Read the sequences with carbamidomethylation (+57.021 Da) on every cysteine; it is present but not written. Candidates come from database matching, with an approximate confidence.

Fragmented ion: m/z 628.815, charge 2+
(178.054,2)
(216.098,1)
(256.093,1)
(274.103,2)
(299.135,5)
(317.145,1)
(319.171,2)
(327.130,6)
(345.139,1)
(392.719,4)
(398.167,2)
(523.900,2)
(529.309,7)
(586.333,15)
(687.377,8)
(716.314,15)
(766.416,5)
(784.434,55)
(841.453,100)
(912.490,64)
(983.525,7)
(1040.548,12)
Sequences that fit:
  ESGAAGPTGPIGSR	almost certain
Modified residues: none | Elemental formula: C51H85N17O20 | Theoretical neutral mass: 1255.6157 Da | Explained intensity: 93% | Backbone bonds with an ion: 9 of 13 | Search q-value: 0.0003 | From protein: Collagen alpha-2(I) chain (COL1A2, P08123) | Species: Homo sapiens | Observed mass: 1255.615 Da | Peptide ends: one end was not made by the enzyme | Order taken from the database: E1-S2, P10-I11, G12-R14
Annotation: {"841.453": "y9", "912.490": "y10", "784.434": "y8", "586.333": "y6", "1040.548": "y12", "687.377": "y7", "983.525": "y11", "529.309": "y5", "327.130": "b4-18", "766.416": "y8-18", "392.719": "y8^2+", "319.171": "y3", "274.103": "b3", "398.167": "b5-18", "256.093": "b3-18", "317.145": "a4", "345.139": "b4", "216.098": "int(SGA)"}

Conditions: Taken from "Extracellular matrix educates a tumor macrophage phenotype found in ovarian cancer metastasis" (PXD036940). The biological source of the sample is Homo sapiens. The sample: clinical group: ovarian cancer metastasis; extract: ECM enrichment, urea solubilization, trypsin digest. Peptides were generated by digestion with trypsin. Acquired on Q Exactive.